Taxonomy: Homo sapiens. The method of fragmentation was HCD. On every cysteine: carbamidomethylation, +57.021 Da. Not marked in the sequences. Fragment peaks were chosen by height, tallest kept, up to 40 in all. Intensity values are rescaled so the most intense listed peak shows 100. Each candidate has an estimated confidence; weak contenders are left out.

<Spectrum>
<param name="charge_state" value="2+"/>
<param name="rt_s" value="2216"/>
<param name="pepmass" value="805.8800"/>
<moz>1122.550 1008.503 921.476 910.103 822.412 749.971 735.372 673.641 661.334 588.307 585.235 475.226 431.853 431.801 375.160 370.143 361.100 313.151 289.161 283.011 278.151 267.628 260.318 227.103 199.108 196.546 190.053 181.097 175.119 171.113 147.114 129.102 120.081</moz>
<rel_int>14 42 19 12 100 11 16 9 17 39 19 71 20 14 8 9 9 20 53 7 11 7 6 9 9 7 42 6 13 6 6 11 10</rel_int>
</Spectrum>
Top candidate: [Acetyl]-M[Oxidation]TPTNSVSFLGENR, 99%
Modified residues: acetylation on the N-terminus and oxidation on M1
Formula: C67H107N19O25S
Monoisotopic mass: 1609.7406 Da
Precursor error: +3.0 ppm
Explained intensity: 76%
Bond coverage: 10 of 13
From protein: Aprataxin and PNK-like factor (APLF, Q8IW19)
Residues: 157-170
Order taken from the database: T2-T4, G11-E12
What each peak is: 120.081 is immonium F, 171.113 is internal LG, 175.119 is y1, 181.097 is internal TP-H2O, 190.053 is b1, 199.108 is internal TP, 227.103 is b2-CH4SO, 289.161 is y2, 313.151 is internal PTN, 370.143 is b3-H2O, 475.226 is y4, 585.235 is b5-H2O, 588.307 is y5, 735.372 is y6, 822.412 is y7, 921.476 is y8, 1008.503 is y9, 1122.550 is y10